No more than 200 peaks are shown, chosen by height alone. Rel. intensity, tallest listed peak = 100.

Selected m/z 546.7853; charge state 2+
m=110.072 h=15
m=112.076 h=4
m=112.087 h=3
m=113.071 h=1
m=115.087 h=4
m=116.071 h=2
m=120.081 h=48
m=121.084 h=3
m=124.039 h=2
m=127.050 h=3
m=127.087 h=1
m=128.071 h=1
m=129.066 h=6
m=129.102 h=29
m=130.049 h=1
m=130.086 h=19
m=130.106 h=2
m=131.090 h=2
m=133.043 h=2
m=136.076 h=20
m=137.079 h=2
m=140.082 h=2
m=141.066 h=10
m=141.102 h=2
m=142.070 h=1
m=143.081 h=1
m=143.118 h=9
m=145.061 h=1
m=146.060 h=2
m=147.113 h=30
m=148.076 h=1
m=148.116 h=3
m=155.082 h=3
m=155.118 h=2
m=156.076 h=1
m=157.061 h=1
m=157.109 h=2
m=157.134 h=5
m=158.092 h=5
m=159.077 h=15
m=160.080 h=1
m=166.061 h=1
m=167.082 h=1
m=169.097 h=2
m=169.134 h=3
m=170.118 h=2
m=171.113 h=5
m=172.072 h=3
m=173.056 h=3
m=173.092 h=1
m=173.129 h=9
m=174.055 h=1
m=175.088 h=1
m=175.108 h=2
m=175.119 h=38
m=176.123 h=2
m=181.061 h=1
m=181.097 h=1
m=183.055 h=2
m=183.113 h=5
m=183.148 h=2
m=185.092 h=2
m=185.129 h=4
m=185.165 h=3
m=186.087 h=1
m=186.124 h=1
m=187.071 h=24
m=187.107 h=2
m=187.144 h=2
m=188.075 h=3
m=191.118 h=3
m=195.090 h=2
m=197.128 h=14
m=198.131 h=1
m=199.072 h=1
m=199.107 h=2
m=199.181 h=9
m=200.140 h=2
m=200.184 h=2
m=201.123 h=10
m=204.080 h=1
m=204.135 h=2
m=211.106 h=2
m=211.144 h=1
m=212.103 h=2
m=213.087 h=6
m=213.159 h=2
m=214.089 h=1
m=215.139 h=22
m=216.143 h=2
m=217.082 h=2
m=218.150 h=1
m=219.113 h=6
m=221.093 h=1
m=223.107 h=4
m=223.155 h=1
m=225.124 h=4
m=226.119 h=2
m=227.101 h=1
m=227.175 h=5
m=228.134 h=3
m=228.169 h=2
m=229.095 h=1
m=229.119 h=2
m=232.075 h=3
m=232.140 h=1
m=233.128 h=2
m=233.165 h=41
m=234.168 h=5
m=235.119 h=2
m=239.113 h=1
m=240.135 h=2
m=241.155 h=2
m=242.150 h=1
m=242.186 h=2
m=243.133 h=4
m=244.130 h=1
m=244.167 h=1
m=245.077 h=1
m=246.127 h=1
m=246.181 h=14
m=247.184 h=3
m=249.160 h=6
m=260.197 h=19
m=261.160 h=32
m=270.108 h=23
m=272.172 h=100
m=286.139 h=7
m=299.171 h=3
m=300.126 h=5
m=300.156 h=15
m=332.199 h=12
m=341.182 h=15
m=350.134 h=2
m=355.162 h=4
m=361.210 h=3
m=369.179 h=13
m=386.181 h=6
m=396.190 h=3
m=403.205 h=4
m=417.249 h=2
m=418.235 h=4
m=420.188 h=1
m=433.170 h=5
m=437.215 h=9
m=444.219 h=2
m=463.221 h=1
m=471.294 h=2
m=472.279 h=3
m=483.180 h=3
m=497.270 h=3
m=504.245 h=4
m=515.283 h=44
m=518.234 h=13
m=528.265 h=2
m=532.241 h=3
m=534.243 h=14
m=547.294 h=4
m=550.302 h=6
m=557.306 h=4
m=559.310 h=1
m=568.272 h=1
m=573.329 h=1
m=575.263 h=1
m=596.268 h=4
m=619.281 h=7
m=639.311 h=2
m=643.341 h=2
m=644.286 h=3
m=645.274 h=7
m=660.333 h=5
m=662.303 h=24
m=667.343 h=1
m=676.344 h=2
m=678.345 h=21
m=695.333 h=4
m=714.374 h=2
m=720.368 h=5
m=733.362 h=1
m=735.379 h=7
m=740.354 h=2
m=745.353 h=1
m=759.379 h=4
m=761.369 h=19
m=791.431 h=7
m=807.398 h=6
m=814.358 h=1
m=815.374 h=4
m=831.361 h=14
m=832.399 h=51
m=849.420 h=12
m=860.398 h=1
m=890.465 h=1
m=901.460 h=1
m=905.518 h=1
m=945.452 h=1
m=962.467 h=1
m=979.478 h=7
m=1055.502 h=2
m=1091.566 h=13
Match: LFAVQMNNR 99%
Calculated monoisotopic mass: 1091.5546 Da
Error: +1.3 ppm
Neutral mass: 1091.556 Da
Annotation: {"112.087": "imm R-NH3", "120.081": "imm F", "121.084": "imm F isotope", "157.109": "y1-H2O", "158.092": "y1-NH3", "175.119": "y1", "176.123": "y1 isotope", "233.165": "a2", "234.168": "a2 isotope", "261.160": "b2", "299.171": "int(AVQ)", "332.199": "b3", "386.181": "y3-NH3", "403.205": "y3", "534.243": "y4", "645.274": "y5-NH3", "662.303": "y5", "761.369": "y6", "979.478": "y8"}

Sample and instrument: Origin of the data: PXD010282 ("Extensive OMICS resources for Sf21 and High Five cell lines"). Species in the dataset: Spodoptera frugiperda and Trichoplusia ni. The sample: strain: Sf21; material: cells; extract: tryptic peptides, high pH reversed-phase prefractionated; method: MaxQuant Andromeda peak list, HCD FTMS. Digestion of the proteins employed trypsin. Fragment m/z values are singly charged equivalents where a charge could be assigned, and as recorded otherwise.